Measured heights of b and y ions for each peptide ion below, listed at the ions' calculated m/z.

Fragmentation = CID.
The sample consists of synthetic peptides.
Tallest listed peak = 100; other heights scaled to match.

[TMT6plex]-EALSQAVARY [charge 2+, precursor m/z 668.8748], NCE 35
338.182 5 (y2+)
359.213 40 (b1+)
409.219 7 (y3+)
430.250 37 (b2+)
508.288 8 (y4+)
543.334 46 (b3+)
578.338 100 (b9++)
579.325 56 (y5+)
630.366 17 (b4+)
707.383 9 (y6+)
758.425 29 (b5+)
794.416 47 (y7+)
829.462 67 (b6+)
907.500 33 (y8+)
928.530 43 (b7+)
978.537 60 (y9+)
999.567 26 (b8+)
1155.668 1 (b9+)

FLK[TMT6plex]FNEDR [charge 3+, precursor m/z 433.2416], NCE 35
175.119 3 (y1+)
261.160 12 (b2+)
290.146 7 (y2+)
309.712 27 (b3++)
340.654 6 (y5++)
383.247 4 (b4++)
419.188 65 (y3+)
440.268 2 (b5++)
504.789 4 (b6++)
519.282 100 (y6++)
533.231 18 (y4+)
562.303 4 (b7++)
575.825 8 (y7++)
618.418 12 (b3+)
680.300 15 (y5+)

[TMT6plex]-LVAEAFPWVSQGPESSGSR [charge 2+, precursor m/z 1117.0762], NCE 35
343.254 7 (b1+)
442.323 20 (b2+)
493.237 6 (y5+)
513.360 11 (b3+)
642.402 40 (b4+)
713.440 64 (b5+)
719.332 3 (y7+)
776.353 13 (y8+)
860.508 67 (b6+)
860.900 26 (y16++)
904.412 7 (y9+)
945.953 1 (y18++)
957.561 3 (b7+)
991.444 30 (y10+)
1090.512 16 (y11+)
1143.640 6 (b8+)
1242.708 19 (b9+)
1276.592 5 (y12+)
1329.740 3 (b10+)
1373.644 100 (y13+)
1457.799 3 (b11+)
1514.820 2 (b12+)
1520.713 33 (y14+)
1591.750 20 (y15+)
1720.792 7 (y16+)
1740.916 2 (b14+)
1791.830 12 (y17+)
1890.898 5 (y18+)

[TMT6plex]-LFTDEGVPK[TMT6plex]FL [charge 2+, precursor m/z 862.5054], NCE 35
343.254 14 (b1+)
490.323 11 (b2+)
591.370 8 (b3+)
636.428 3 (y3+)
706.397 62 (b4+)
723.424 24 (b9++)
733.481 100 (y4+)
796.958 22 (b10++)
832.549 5 (y5+)
835.440 17 (b5+)
889.571 21 (y6+)
892.461 25 (b6+)
991.530 61 (b7+)
1018.613 41 (y7+)
1133.640 9 (y8+)
1234.688 13 (y9+)
1381.756 18 (y10+)

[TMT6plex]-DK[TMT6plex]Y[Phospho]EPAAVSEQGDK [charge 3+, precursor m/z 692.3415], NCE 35
262.140 3 (y2+)
288.635 3 (y5++)
319.161 8 (y3+)
332.151 1 (y6++)
345.197 12 (b1+)
351.731 5 (b2++)
417.204 3 (y8++)
447.220 18 (y4+)
452.722 2 (y9++)
473.246 13 (b3++)
501.249 9 (y10++)
537.767 57 (b4++)
565.770 7 (y11++)
576.262 13 (y5+)
586.294 13 (b5++)
621.812 43 (b6++)
657.331 100 (b7++)
663.294 29 (y6+)
702.455 6 (b2+)
706.865 44 (b8++)
750.381 12 (b9++)
762.363 15 (y7+)
814.902 17 (b10++)
833.400 15 (y8+)
865.914 21 (y13++)
878.932 13 (b11++)
904.437 7 (y9+)
907.442 5 (b12++)
945.485 3 (b3+)
964.956 40 (b13++)
1001.490 24 (y10+)
1074.527 7 (b4+)
1130.532 3 (y11+)
1242.617 2 (b6+)
1313.654 2 (b7+)
1373.562 1 (y12+)